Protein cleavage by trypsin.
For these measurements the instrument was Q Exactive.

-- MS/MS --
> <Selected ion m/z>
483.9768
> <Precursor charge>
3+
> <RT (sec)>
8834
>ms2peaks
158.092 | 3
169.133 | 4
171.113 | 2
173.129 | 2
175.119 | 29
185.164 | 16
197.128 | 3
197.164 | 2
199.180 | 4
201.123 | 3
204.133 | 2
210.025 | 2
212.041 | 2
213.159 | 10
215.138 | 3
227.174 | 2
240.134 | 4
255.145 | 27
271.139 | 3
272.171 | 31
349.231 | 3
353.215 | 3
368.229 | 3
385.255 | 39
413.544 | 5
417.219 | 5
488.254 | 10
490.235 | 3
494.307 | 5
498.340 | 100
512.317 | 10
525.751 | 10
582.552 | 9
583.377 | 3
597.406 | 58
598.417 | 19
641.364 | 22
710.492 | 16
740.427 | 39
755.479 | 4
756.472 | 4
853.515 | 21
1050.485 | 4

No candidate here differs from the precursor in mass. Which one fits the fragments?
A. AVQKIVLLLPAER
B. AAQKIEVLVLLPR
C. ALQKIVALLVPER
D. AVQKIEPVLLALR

Which one? B, AAQKIEVLVLLPR. The matched b and y ions number 2 for A, 11 for B, 1 for C and 2 for D.

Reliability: 99%
Annotated peaks: y1-17 (158.092), y1 (175.119), VL-28 internal (185.164), LL-28 internal (199.180), VL internal (213.159), LL internal (227.174), y2-17 (255.145), b3 (271.139), y2 (272.171), y3-17 (368.229), y3 (385.255), b5-18 (494.307), y4 (498.340), b5 (512.317), y5 (597.406), b6 (641.364), y6 (710.492), b7 (740.427), b8 (853.515)